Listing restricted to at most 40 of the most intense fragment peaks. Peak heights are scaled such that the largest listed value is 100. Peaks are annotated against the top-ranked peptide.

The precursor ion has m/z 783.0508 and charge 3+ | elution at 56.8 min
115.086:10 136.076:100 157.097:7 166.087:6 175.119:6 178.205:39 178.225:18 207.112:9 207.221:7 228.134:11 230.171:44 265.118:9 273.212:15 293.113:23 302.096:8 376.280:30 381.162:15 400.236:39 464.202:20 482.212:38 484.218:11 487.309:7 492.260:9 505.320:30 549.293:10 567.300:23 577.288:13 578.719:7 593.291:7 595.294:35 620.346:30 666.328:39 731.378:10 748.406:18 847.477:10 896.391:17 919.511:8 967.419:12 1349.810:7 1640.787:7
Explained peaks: Y immonium = 136.076, tag ion = 230.171, b4 = 666.328, b2 = 482.212, b3 = 595.294, y1 = 376.280, y3 = 620.346, y2 = 505.320, a3 = 567.300, YE internal = 293.113, b2-18 = 464.202, y4 = 748.406, b6 = 896.391, b1 = 381.162, b3-18 = 577.288, b7 = 967.419, VQ internal = 228.134, y5 = 847.477, y4-17 = 731.378, YE-28 internal = 265.118, ADD internal = 302.096, y2-18 = 487.309
Interpretation: [+229.1629]-C[+47.9847]TLADDAAYEVAVQDEK[+229.1629]
Assignment confidence: good
Mods: a TMT 6/10/11-plex tag on the N-terminus, trioxidation on C1 and a TMT 6/10/11-plex tag on K17 | Chemical formula: C93[13C]8H161N21[15N]2O38S | Mass error: +0.1 ppm | Share of listed intensity explained: 71% | Cleavages seen: 11 of 16 | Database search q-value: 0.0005 | Taxon: Mus musculus | Neutral mass: 2346.131 Da | Order not fixed by the main ion series: A8-A12

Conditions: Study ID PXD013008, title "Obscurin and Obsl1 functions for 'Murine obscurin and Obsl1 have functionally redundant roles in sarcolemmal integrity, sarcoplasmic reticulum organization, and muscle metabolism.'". The sample was sourced from Mus musculus. Experimental condition: run type: fraction series; material: tibialis anterior muscle. Cleaved with trypsin. MS/MS on LTQ Orbitrap Elite, fragmentation by HCD.